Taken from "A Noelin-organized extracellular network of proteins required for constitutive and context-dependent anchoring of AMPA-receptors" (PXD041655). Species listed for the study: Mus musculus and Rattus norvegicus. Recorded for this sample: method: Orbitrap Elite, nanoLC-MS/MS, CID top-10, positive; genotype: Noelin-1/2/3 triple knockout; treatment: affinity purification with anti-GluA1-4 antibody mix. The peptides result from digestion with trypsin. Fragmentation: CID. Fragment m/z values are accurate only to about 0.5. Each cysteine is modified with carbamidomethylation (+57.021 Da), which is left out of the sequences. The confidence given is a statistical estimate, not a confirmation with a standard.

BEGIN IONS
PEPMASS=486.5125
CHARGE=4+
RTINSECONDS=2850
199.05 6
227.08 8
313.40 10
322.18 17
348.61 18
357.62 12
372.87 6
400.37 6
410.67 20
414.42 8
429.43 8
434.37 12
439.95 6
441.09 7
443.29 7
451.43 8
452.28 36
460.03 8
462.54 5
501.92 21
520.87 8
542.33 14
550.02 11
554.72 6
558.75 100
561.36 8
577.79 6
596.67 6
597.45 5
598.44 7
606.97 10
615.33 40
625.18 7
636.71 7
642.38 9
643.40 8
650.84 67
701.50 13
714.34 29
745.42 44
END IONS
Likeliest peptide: KWQVTAINVGN(deam)INNDKK [weak, 45%] or KWQVTAINVGNINN(deam)DKK [very weak, 30%] or KWQVTAINVGNIN(deam)NDKK [very weak, 20%]
The doubt is over which residue is modified.
Neutral mass: 1942.021 Da
Fragment matches (best match): b5++ = 322.18, b6++ = 357.62, y11+++ = 410.67, b7++ = 414.42, y12+++ = 434.37, b3+ = 443.29, y8++ = 452.28, y9++ = 501.92, b9++ = 520.87, b4+ = 542.33, y10++ = 558.75, y11++ = 615.33, y12++ = 650.84, y13++ = 701.50, b6+ or y6-NH3+ = 714.34